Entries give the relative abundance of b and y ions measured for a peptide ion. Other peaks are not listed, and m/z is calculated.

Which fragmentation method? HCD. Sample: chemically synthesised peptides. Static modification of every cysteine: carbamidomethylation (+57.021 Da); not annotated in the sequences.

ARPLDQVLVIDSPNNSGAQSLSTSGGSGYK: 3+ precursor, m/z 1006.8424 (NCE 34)
147.1128 (19.0) <y1+>
228.1455 (7.0) <b2+>
310.1761 (14.0) <y2+>
367.1976 (22.0) <y3+>
390.7218 (16.0) <b7++>
438.2823 (7.0) <b4+>
447.2638 (20.0) <b8++>
454.2296 (16.0) <y4+>
496.7980 (18.0) <b9++>
511.2511 (13.0) <y5+>
553.3093 (60.0) <b5+>
568.2725 (47.0) <y6+>
655.3046 (48.0) <y7+>
681.3679 (33.0) <b6+>
756.3522 (42.0) <y8+>
780.4363 (60.0) <b7+>
843.3843 (98.0) <y9+>
856.3977 (16.0) <y18++>
893.5203 (87.0) <b8+>
924.4841 (6.0) <b18++>
956.4683 (38.0) <y10+>
992.5887 (100.0) <b9+>
1043.5004 (64.0) <y11+>
1105.6729 (43.0) <b10+>
1171.5590 (25.0) <y12+>
1220.6997 (92.0) <b11+>
1242.5961 (18.0) <y13+>
1299.6176 (32.0) <y14+>
1307.7318 (45.0) <b12+>
1386.6495 (19.0) <y15+>
1500.6925 (7.0) <y16+>
1518.8275 (7.0) <b14+>
1711.7882 (7.0) <y18+>

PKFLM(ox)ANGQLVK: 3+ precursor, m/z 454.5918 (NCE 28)
147.1128 (100.0) <y1+>
226.1550 (21.2) <b2+>
244.1656 (1.9) <y4++>
246.1812 (82.7) <y2+>
317.1751 (13.5) <b5++>
329.6978 (3.8) <y6++>
352.6936 (9.6) <b6++>
359.2653 (25.0) <y3+>
365.2163 (3.8) <y7++>
373.2234 (13.5) <b3+>
409.7151 (13.5) <b7++>
438.2258 (11.5) <b8++>
438.7340 (13.5) <y8++>
486.3075 (13.5) <b4+>
487.3239 (11.5) <y4+>
495.2761 (3.8) <y9++>
544.3453 (98.1) <y5+>
568.8102 (3.8) <y10++>
632.8577 (30.8) <y11++>
633.3429 (30.8) <b5+>
658.3882 (61.5) <y6+>
704.3800 (9.6) <b6+>
729.4254 (51.9) <y7+>
818.4229 (1.9) <b7+>
876.4608 (3.8) <y8+>
1003.5030 (9.6) <b9+>
1116.5870 (5.8) <b10+>

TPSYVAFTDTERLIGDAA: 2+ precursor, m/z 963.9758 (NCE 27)
161.0921 (6.0) <y2+>
199.1077 (22.0) <b2+>
286.1397 (17.0) <b3+>
333.1405 (7.0) <y4+>
446.2245 (10.0) <y5+>
449.2031 (42.0) <b4+>
548.2715 (57.0) <b5+>
559.3086 (3.0) <y6+>
619.3086 (33.0) <b6+>
684.8251 (8.0) <b12++>
715.4097 (9.0) <y7+>
741.3672 (42.0) <b13++>
766.3770 (13.0) <b7+>
797.9092 (31.0) <b14++>
826.4199 (5.0) <b15++>
844.4523 (5.0) <y8+>
867.4247 (5.0) <b8+>
883.9334 (34.0) <b16++>
913.4520 (14.0) <y17++>
919.4520 (21.0) <b17++>
945.5000 (16.0) <y9+>
982.4517 (5.0) <b9+>
1060.5270 (23.0) <y10+>
1161.5746 (57.0) <y11+>
1308.6431 (71.0) <y12+>
1368.6431 (4.0) <b12+>
1379.6802 (100.0) <y13+>
1478.7485 (34.0) <y14+>
1481.7271 (8.0) <b13+>
1594.8112 (5.0) <b14+>
1641.8119 (7.0) <y15+>
1728.8439 (8.0) <y16+>

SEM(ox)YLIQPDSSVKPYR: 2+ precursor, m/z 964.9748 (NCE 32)
175.1190 (4.0) <y1+>
217.0819 (3.0) <b2+>
338.1823 (1.0) <y2+>
364.1173 (31.0) <b3+>
435.2350 (26.0) <y3+>
524.7747 (2.0) <y9++>
527.1806 (27.0) <b4+>
563.3300 (6.0) <y4+>
588.8040 (1.0) <y10++>
640.2647 (27.0) <b5+>
662.3984 (2.0) <y5+>
701.8881 (2.0) <y12++>
749.4304 (3.0) <y6+>
753.3488 (8.0) <b6+>
783.4197 (1.0) <y13++>
836.4625 (25.0) <y7+>
856.9374 (2.0) <y14++>
881.4073 (1.0) <b7+>
951.4894 (4.0) <y8+>
1048.5422 (100.0) <y9+>
1176.6007 (48.0) <y10+>
1289.6848 (37.0) <y11+>
1402.7689 (12.0) <y12+>
1565.8323 (4.0) <y13+>

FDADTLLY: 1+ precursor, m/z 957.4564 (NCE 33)
182.0812 (2.0) <y1+>
263.1026 (70.0) <b2+>
295.1652 (19.0) <y2+>
334.1397 (37.0) <b3+>
449.1667 (100.0) <b4+>
550.2144 (54.0) <b5+>
663.2985 (46.0) <b6+>
776.3825 (6.0) <b7+>

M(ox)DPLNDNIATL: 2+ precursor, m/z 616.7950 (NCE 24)
132.1019 (32.0) <y1+>
233.1496 (100.0) <y2+>
263.0696 (29.0) <b2+>
304.1867 (15.0) <y3+>
473.2065 (8.0) <b4+>
587.2494 (6.0) <b5+>
702.2763 (7.0) <b6+>
816.3193 (34.0) <b7+>
929.4033 (29.0) <b8+>
1000.4404 (41.0) <b9+>
1101.4882 (4.0) <b10+>

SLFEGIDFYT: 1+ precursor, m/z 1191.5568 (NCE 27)
201.1234 (19.4) <b2+>
283.1288 (12.9) <y2+>
348.1918 (40.9) <b3+>
430.1973 (4.3) <y3+>
477.2344 (37.6) <b4+>
534.2559 (100.0) <b5+>
545.2242 (2.1) <y4+>
647.3399 (52.7) <b6+>
658.3083 (5.4) <y5+>
715.3297 (6.5) <y6+>
762.3668 (75.3) <b7+>
844.3723 (18.3) <y7+>
909.4352 (43.0) <b8+>
991.4407 (9.7) <y8+>
1072.4985 (12.9) <b9+>

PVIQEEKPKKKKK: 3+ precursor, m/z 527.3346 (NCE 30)
147.1128 (9.3) <y1+>
197.1284 (31.5) <b2+>
275.2078 (3.7) <y2+>
310.2125 (5.6) <b3+>
378.7763 (5.6) <y6++>
438.2711 (3.7) <b4+>
442.8238 (5.6) <y7++>
507.3451 (5.6) <y8++>
567.3137 (3.7) <b5+>
571.8664 (7.4) <y9++>
635.8957 (18.5) <y10++>
653.3981 (1.9) <b11++>
692.4377 (100.0) <y11++>
696.3563 (3.7) <b6+>
717.4456 (7.4) <b12++>
741.9719 (31.5) <y12++>
756.5454 (11.1) <y6+>
1142.7256 (3.7) <y9+>

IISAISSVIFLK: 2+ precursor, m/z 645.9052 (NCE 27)
147.1128 (2.0) <y1+>
227.1754 (34.0) <b2+>
260.1969 (2.0) <y2+>
314.2074 (7.0) <b3+>
385.2445 (11.0) <b4+>
407.2653 (6.0) <y3+>
453.7866 (1.0) <y8++>
498.3286 (3.0) <b5+>
520.3494 (4.0) <y4+>
589.3632 (1.0) <y11++>
619.4178 (2.0) <y5+>
706.4498 (7.0) <y6+>
793.4818 (33.0) <y7+>
906.5659 (18.0) <y8+>
977.6030 (11.0) <y9+>
1064.6350 (100.0) <y10+>
1177.7191 (4.0) <y11+>